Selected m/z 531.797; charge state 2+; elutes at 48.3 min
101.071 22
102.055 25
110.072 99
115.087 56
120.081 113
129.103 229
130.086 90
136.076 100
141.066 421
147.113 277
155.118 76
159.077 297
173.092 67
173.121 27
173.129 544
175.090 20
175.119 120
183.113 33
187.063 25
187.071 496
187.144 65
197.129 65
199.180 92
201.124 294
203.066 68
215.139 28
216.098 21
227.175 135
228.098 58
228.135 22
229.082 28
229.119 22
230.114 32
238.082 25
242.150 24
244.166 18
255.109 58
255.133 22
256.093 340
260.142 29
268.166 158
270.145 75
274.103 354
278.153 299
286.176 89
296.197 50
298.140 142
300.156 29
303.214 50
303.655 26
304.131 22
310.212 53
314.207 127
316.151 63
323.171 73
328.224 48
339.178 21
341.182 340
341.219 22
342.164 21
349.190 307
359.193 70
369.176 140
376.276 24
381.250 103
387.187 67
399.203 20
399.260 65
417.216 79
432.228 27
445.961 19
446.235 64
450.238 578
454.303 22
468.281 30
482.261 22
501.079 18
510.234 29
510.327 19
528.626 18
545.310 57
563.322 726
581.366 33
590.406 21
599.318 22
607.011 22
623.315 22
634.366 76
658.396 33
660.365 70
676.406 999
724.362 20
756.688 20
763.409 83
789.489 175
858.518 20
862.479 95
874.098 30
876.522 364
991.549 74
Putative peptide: ADSLLLTAMK (prob. 0.99)
Backbone bonds with an ion: 9 of 9 | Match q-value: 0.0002 | Neutral mass: 1061.579 Da
Peak assignments: 676.41 y6, 563.32 y5, 450.24 y4, 173.13 internal SL-CO, 187.07 b2, 876.52 y8, 274.10 b3, 256.09 b3-H2O, 349.19 y3, 278.15 y2, 159.08 a2, 201.12 internal SL, 147.11 y1, 129.10 y1-H2O, 789.49 y7, 268.17 internal LTA-H2O, 298.14 internal DSL-H2O, 369.18 b4-H2O, 227.18 internal LL, 314.21 internal SLL, 199.18 internal LL-CO, 130.09 y1-NH3, 286.18 internal LTA, 417.22 internal LTAM, 991.55 y9, 359.19 a4, 203.07 internal DS, 173.09 internal TA, 387.19 b4, 197.13 internal LT-H2O, 187.14 internal LT-CO, 399.26 internal LLTA, 316.15 internal DSL, 545.31 y5-H2O, 310.21 internal LLT-H2O, 296.20 internal SLL-H2O, 328.22 internal LLT, 183.11 internal SL-H2O, 658.40 y6-H2O, 260.14 y2-H2O, 215.14 internal LT, 432.23 y4-H2O, 482.26 b5-H2O, 304.13 internal TAM, 858.52 y8-H2O

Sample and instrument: The sample: material: SDS-PAGE gel band of immunoprecipitate; treatment: immunoprecipitation with monoclonal antibody; extract: antibody pull-down, in-gel digest. Peptides were produced with trypsin as the protease. Method used for fragmentation: HCD.